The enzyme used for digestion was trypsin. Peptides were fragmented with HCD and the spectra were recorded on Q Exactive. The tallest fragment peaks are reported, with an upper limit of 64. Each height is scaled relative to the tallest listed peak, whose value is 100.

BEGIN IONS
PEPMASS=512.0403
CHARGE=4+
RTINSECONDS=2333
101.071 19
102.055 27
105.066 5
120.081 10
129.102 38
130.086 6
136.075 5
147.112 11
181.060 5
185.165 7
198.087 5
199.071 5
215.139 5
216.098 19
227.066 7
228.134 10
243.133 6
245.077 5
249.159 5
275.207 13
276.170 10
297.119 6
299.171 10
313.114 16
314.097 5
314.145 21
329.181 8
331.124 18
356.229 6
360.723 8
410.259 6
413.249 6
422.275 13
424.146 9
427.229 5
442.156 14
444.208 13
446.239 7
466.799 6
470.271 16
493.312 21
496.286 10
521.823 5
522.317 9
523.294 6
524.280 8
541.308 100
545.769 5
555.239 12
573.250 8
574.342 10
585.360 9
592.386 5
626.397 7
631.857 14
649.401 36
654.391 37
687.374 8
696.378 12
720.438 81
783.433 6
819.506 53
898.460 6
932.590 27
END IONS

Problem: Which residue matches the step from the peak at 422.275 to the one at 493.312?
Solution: Subtraction gives 71.037, which matches the residue mass of alanine (A) (71.037).

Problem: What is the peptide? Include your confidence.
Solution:
  KVQGGALEDSQLVAGVAFKK	0.99

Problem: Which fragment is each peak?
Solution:
b_6+ 541.308
y_7+ 720.438
y_8+ 819.506
y_1-H2O+ 129.102
b_7+ 654.391
y_6+ 649.401
y_9+ 932.590
E immonium 102.055
QGGA internal 314.145
y_4+ 493.312
Q immonium 101.071
SQ internal 216.098
DSQ internal 331.124
b_5+ 470.271
DSQ-H2O internal 313.114
y_12++ 631.857
y_3+ 422.275
y_2+ 275.207
DSQL internal 444.208
y_13++ 696.378
y_1+ 147.112
FK internal 276.170
y_11++ 574.342
VQ internal 228.134
GGAL internal 299.171
F immonium 120.081
y_10-NH3++ 522.317
b_6-NH3+ 524.280
y_7++ 360.723
y_13-H2O++ 687.374
SQL internal 329.181
ED-H2O internal 227.066
a_7+ 626.397
LE internal 243.133
y_9++ 466.799
b_9+ 898.460
b_6-H2O+ 523.294
b_4+ 413.249
b_3+ 356.229
y_8++ 410.259
y_1-NH3+ 130.086
b_8+ 783.433
ED internal 245.077
SQ-H2O internal 198.087
LE-CO internal 215.139
y_5+ 592.386

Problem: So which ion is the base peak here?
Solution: m/z 541.308, ion b_6+, the first 6 residues (KVQGGA), charge 1+.

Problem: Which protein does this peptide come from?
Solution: T-complex protein 1 subunit eta (CCT7, Q99832), residues 199 to 218.

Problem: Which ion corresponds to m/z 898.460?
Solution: m/z 898.460 is assigned as b_9+, that is, the first 9 residues (KVQGGALED), charge 1+.